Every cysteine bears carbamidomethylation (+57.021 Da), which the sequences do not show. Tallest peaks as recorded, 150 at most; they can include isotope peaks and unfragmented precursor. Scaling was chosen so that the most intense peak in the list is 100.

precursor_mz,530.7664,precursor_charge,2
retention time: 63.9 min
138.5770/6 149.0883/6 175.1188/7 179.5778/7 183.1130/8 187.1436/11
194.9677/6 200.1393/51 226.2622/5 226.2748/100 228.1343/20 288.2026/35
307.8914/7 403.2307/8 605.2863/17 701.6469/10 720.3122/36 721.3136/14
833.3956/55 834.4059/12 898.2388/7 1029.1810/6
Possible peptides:
1) NLLDSDDIR: 99%
Modified residues: none | Molecular formula: C43H73N13O18 | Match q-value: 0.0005 | Protein: 3-phosphoshikimate 1-carboxyvinyltransferase (CHLRE_03g181300v5, A8JH48) | Location: 111-119 | Species: Chlamydomonas reinhardtii | Measured neutral mass: 1059.518 Da
Ions assigned: 175.12 -> y1 | 200.14 -> a2 | 228.13 -> b2 | 288.20 -> y2 | 403.23 -> y3 | 605.29 -> y5 | 720.31 -> y6 | 721.31 -> y6+i | 833.40 -> y7 | 834.41 -> y7+i

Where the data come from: Species listed for the study: Synechocystis sp. PCC 6803 and Chlamydomonas reinhardtii. Experimental condition: extract: co-immunoprecipitation eluate, in-gel trypsin digest. The protease here was trypsin. Fragment ions were generated by HCD.